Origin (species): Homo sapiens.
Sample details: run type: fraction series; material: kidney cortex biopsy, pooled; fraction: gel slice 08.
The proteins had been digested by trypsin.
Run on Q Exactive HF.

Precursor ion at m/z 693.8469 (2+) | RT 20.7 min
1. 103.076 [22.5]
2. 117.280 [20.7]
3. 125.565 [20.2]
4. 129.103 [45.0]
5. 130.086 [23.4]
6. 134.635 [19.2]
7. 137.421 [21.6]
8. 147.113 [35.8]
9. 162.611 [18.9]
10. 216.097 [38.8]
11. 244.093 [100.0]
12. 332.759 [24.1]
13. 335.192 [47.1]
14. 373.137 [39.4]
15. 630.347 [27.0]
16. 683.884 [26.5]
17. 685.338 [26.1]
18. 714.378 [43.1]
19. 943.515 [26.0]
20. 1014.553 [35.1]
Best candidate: NEEATKHLETSK (near certain)
Elemental formula: C57H95N17O23
Error: +0.4 ppm
Share of listed intensity explained: 70%
Cleavages seen: 6 of 11
Species: Homo sapiens
Neutral mass: 1385.679 Da
Stretches of unproven order: N1-E2, T5-K6, H7-E9, T10-S11
Assigned peaks:
- b2, 244.093
- y3, 335.192
- y1-H2O, 129.103
- y6, 714.378
- b3, 373.137
- a2, 216.097
- y1, 147.113
- y9, 1014.553
- parent-NH3++, 685.338
- y8, 943.515
- y1-NH3, 130.086